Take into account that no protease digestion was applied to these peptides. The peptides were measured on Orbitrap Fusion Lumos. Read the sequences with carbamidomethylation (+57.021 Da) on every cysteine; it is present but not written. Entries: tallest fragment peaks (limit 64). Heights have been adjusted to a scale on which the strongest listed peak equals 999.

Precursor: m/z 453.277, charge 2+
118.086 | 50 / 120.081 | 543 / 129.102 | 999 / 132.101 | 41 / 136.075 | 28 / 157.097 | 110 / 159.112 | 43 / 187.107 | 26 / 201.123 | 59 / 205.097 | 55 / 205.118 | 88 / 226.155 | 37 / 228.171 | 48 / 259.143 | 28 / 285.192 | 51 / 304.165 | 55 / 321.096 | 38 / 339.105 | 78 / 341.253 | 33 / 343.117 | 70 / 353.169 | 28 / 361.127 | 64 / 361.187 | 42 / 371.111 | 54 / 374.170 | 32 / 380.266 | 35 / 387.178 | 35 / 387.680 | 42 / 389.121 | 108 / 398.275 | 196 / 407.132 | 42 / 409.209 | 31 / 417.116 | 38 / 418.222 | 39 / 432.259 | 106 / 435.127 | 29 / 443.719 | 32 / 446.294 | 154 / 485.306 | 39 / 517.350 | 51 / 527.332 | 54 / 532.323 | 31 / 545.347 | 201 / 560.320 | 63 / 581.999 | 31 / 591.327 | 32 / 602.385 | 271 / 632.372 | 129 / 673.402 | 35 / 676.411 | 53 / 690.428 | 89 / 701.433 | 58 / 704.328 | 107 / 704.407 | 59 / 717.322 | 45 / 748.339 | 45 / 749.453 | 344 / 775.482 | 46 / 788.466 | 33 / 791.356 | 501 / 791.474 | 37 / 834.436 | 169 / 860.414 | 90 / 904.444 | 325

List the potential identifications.
GVFGVKISV
P(correct): 99%

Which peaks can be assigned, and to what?
| m/z | ion |
|---|---|
| 118.086 | y1 |
| 120.081 | immonium F |
| 129.102 | a2 |
| 157.097 | b2 |
| 187.107 | y2-H2O |
| 201.123 | internal-IS |
| 205.097 | internal-FG |
| 205.118 | y2 |
| 228.171 | internal-VK |
| 285.192 | internal-GVK |
| 304.165 | b3 |
| 341.253 | internal-VKI |
| 361.187 | b4 |
| 398.275 | internal-GVKI |
| 432.259 | internal-FGVK |
| 446.294 | y4 |
| 602.385 | y6 |
| 701.433 | b7 |
| 749.453 | y7 |
| 788.466 | b8 |

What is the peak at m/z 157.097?
m/z 157.097, ion b2, the first 2 residues (GV), charge 1+.

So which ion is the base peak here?
That's a2 at m/z 129.102, in other words the first 2 residues (GV), charge 1+, minus CO.

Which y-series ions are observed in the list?
y1, y2, y4, y6 and y7.

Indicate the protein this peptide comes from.
Active breakpoint cluster region-related protein (ABR, Q12979, Homo sapiens), residues 643 to 651.